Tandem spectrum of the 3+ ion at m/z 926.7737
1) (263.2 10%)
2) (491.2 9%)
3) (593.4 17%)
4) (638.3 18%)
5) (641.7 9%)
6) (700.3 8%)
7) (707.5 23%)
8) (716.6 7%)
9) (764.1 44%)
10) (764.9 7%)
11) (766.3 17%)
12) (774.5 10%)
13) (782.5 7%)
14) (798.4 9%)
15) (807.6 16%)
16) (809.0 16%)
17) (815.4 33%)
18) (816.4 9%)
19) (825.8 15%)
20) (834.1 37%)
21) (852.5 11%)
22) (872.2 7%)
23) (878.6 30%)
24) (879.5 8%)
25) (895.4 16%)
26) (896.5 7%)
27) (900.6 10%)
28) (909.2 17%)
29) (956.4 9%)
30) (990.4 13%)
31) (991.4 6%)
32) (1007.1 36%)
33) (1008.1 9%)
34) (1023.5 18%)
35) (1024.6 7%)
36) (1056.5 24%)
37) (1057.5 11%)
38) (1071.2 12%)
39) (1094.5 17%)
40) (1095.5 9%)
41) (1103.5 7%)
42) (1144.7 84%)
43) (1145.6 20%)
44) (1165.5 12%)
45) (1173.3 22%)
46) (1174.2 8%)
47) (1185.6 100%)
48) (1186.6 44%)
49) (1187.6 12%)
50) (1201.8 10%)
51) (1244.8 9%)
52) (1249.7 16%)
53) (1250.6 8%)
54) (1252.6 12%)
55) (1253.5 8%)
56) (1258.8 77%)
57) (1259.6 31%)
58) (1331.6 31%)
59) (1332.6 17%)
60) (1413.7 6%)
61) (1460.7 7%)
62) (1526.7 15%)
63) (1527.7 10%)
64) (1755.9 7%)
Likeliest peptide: [TMTpro]-MYTDIQEPMLSAAQEQFGGNPF - secure, 99%
Calculated mass: 2777.3001 Da; Mass error: -0.3 ppm; Matched intensity: 75%; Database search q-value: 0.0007; Protein match: Ubiquilin-1 (UBQLN1, Q9UMX0); Protein's organism: Homo sapiens; Neutral mass: 2777.299 Da; Cleavage: one end was not made by the enzyme
Labelled peaks:
263.2: y2+
491.2: y5+
593.4: b7++
638.3: y6+
700.3: b3+
707.5: b9++
764.1: b10++
766.3: y7+
798.4: b11-H2O++ or b4-NH3+
807.6: b11++
815.4: b4+
816.4: b4+ isotope
834.1: b12-H2O++
878.6: b13++
895.4: y8+
896.5: y8+ isotope
900.6: a5+
1007.1: b15++
1023.5: y9+
1024.6: y9+ isotope
1056.5: b6+
1057.5: b6+ isotope
1071.2: b16++
1094.5: y10+
1095.5: y10+ isotope
1144.7: b17++
1165.5: y11+
1173.3: b18++
1185.6: b7+
1186.6: b7+ isotope
1201.8: b19++
1249.7: b20-H2O++
1252.6: y12+
1253.5: y12+ isotope
1258.8: b20++
1413.7: b9+
1526.7: b10+
1527.7: b10+ isotope
1755.9: b13+

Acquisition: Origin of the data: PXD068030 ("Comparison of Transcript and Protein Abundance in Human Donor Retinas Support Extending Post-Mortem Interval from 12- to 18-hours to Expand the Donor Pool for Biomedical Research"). Species sampled: Homo sapiens. Recorded for this sample: material: retina (macular punch inferior to fovea); mixed in multiplex: post-mortem interval 12 h and 18 h, 7 donors; fraction: high pH fraction 26% acetonitrile. Protein cleavage by trypsin. The instrument was Orbitrap Eclipse, and the fragmentation method was CID. Fragments were measured at unit resolution, so match them within 0.5 m/z.